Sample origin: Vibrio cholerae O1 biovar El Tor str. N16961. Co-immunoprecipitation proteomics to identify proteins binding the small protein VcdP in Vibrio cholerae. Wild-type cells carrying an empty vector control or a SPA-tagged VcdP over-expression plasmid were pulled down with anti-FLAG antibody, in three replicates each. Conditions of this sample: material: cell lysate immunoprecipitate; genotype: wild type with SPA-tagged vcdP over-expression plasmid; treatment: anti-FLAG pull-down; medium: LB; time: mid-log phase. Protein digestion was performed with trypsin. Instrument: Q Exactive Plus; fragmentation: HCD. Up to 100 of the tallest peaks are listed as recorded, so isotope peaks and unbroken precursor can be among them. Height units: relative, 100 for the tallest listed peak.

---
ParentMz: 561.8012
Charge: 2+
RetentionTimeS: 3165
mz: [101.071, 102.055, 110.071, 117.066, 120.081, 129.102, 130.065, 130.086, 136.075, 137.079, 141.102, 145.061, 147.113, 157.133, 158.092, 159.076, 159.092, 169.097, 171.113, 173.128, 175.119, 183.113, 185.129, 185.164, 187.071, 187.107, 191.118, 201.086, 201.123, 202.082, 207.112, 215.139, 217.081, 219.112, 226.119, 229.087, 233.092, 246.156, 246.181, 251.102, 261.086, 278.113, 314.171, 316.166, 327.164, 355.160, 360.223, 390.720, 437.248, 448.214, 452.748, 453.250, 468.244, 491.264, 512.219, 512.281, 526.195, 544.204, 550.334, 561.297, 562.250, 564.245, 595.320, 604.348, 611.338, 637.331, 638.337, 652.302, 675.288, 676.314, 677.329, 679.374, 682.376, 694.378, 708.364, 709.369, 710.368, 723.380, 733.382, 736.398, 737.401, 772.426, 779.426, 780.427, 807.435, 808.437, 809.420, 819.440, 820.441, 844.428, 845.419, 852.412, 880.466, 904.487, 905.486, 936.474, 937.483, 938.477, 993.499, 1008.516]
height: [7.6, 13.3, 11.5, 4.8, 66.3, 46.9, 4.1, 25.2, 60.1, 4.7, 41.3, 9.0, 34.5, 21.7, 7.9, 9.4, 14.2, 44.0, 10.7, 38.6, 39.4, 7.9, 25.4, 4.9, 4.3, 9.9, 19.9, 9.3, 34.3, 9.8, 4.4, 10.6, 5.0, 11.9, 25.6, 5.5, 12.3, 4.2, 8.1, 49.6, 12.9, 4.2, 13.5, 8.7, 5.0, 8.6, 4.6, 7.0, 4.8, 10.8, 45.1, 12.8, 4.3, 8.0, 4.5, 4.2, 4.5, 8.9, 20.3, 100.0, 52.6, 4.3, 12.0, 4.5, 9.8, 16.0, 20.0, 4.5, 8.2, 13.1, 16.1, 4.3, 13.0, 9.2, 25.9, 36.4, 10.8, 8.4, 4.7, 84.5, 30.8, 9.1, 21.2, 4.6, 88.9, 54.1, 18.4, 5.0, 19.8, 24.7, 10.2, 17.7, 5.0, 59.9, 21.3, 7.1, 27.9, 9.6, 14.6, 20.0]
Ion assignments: 175.119 is y1, 437.248 is y3, 550.334 is y4, 679.374 is y5, 736.398 is y6, 807.435 is y7, 904.487 is y8, 452.748 is y8++, 219.112 is b2, 316.166 is b3, 158.092 is y1-NH3, 191.118 is a2, 226.119 is int(PAG), 355.160 is int(PAGE), 468.244 is int(PAGEI), 102.055 is Imm-E, 120.081 is Imm-F, 136.075 is Imm-Y, 137.079 is Imm-Y iso1, 453.250 is y8++ iso1, 737.401 is y6 iso1, 808.437 is y7 iso1, 905.486 is y8 iso1
ID: FAPAGEIVYR
Confidence: 0.99
Modified residues: none | Elemental formula: C53H79N13O14 | Bond coverage: 7 of 9 | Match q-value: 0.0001 | Species: Vibrio cholerae | Precursor neutral mass: 1121.588 Da | Order taken from the database: F1-A2, V8-Y9